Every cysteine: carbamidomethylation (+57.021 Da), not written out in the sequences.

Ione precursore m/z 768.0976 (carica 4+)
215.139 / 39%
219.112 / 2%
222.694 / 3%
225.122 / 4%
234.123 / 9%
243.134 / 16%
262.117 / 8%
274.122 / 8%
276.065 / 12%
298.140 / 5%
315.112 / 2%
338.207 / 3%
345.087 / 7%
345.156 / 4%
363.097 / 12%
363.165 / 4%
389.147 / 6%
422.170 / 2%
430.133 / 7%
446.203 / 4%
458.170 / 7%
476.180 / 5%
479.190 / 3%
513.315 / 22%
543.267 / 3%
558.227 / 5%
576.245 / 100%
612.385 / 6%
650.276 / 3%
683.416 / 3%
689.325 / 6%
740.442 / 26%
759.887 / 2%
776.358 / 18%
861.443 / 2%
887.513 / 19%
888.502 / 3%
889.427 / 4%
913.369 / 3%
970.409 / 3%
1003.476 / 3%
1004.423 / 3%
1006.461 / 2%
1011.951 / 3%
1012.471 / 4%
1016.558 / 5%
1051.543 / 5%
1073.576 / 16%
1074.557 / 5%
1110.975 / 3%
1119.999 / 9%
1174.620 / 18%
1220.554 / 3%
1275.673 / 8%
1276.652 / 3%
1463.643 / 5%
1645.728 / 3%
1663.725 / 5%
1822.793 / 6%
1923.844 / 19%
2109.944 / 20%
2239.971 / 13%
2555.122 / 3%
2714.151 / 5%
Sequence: EIICDSIESVTCAQHHDANISIPGCDK
Chance of being right: 99%
Theoretical neutral mass: 3068.3638 Da
Share of listed intensity explained: 57%
Observed mass: 3068.361 Da
Order taken from the database: E1-I2, C4-I7, C12-Q14, H15-A18, N19-I20, C25-K27
Annotation: 422.170 = y3; 479.190 = y4; 576.245 = y5; 689.325 = y6; 776.358 = y7; 1003.476 = y9; 1463.643 = y13; 1822.793 = y16; 1923.844 = y17; 1011.951 = y18²⁺; 2109.944 = y19; 1119.999 = y20²⁺; 2714.151 = y24; 243.134 = b2; 558.227 = y5-H2O; 1645.728 = y15-NH3; 1110.975 = y20-H2O²⁺; 225.122 = b2-H2O; 338.207 = b3-H2O; 215.139 = a2; 274.122 = internal IC; 276.065 = internal CD; 315.112 = internal PGC; 345.087 = internal CDS-H2O; 363.097 = internal CDS; 389.147 = internal ICD; 476.180 = internal ICDS

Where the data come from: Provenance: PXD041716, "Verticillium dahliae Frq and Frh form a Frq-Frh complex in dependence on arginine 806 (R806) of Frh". Derived from Verticillium dahliae JR2. Sample conditions: strain: JR2; material: mycelium; medium: simulated xylem medium; time: 2 days; extract: GFP pull-down eluate. Proteins were cut into peptides with trypsin. The mass spectrometer was Q Exactive HF. Fragment peaks have been charge-reduced to 1+ wherever their charge could be determined.